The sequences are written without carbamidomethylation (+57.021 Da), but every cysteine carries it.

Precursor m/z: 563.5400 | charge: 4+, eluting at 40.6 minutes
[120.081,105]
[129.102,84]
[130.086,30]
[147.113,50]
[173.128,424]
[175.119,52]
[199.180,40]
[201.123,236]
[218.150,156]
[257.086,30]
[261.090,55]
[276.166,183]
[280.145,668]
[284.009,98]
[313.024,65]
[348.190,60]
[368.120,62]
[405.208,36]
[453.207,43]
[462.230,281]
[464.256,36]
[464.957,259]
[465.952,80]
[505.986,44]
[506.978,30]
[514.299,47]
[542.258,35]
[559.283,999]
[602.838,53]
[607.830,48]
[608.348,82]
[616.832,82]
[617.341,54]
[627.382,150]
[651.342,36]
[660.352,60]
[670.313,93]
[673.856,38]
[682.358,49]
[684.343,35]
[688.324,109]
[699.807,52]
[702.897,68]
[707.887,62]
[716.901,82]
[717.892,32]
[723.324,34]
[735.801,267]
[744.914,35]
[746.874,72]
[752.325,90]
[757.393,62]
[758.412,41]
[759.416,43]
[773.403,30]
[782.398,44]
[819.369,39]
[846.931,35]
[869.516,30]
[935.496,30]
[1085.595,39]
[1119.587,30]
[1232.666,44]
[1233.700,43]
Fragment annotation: 175.119 [y1] | 276.166 [y2] | 405.208 [y3] | 462.230 [y4] | 559.283 [y5] | 280.145 [y5++] | 688.324 [y6] | 819.369 [y7] | 684.343 [y18+++] | 201.123 [b2] | 348.190 [b3] | 935.496 [b8] | 1232.666 [b11] | 616.832 [b11++] | 660.352 [b12++] | 716.901 [b13++] | 846.931 [b15++] | 542.258 [y5-NH3] | 670.313 [y6-H2O] | 607.830 [b11-H2O++] | 651.342 [b12-H2O++] | 707.887 [b13-H2O++] | 773.403 [b14-H2O++] | 173.128 [a2] | 261.090 [int. ME] | 120.081 [F immonium]
Ranked matches:
1) SIFSESRKPTVSIMEPGETR (prob. 0.99)
Modifications: none
Formula: C96H159N27O33S
Calculated mass: 2250.1314 Da
Precursor mass error: -0.2 ppm
Protein match: Tripartite motif-containing protein 29 (TRIM29, Q14134)
Position in protein: 130-149
Measured neutral mass: 2250.131 Da
Order not shown by the fragments: S1-I2, S4-K8, P9-V11

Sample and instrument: The material is from Homo sapiens. Peptides were generated by digestion with trypsin. The fragments were produced by HCD.